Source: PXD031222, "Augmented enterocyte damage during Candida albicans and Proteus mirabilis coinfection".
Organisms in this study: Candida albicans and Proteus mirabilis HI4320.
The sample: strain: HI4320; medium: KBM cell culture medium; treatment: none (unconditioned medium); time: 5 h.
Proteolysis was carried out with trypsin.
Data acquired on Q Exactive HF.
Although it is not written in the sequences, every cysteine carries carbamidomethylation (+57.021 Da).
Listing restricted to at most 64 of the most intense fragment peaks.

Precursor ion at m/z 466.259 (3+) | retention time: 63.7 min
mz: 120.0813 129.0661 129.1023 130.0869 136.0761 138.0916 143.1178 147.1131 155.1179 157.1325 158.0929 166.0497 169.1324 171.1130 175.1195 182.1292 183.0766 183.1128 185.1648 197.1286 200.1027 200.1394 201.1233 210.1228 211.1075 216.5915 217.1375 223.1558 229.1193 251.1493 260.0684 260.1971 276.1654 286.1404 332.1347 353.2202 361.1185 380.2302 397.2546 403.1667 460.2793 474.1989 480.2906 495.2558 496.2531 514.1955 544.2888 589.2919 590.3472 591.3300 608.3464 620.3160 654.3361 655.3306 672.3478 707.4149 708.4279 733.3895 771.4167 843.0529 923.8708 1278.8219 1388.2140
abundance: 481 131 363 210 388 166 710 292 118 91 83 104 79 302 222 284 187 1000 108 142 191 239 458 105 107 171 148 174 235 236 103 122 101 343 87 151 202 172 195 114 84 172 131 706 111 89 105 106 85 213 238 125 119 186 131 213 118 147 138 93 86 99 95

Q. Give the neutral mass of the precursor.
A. The calculation (m/z − 1.00728) × 3 returns 1395.755 Da.

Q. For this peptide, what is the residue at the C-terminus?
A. Lysine, i.e. K.

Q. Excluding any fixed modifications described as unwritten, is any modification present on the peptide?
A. Yes. Modification(s): oxidation on M9.

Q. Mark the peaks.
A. 495.26 = b5-H2O, 129.10 = y1-H2O, 286.14 = internal GID, 147.11 = y1, 200.14 = a2, 608.35 = y5-CH4SO, 707.41 = y6-CH4SO, 130.09 = y1-NH3, 397.25 = y3, 380.23 = b4-H2O, 771.42 = y6, 672.35 = y5, 480.29 = y4-CH4SO, 260.20 = y2, 211.11 = b2-NH3, 210.12 = b2-H2O, 544.29 = y4

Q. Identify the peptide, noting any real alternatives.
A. QVGIDLVQM[Oxidation]HLK
Match confidence: 0.99

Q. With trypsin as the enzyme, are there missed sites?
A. Missed sites: 0.

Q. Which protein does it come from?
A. Class B acid phosphatase (aphA, B4ET41, Proteus mirabilis), residues 117 to 128.

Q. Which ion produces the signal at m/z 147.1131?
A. The signal at m/z 147.1131 is annotated y1: the last residue (K), charge 1+.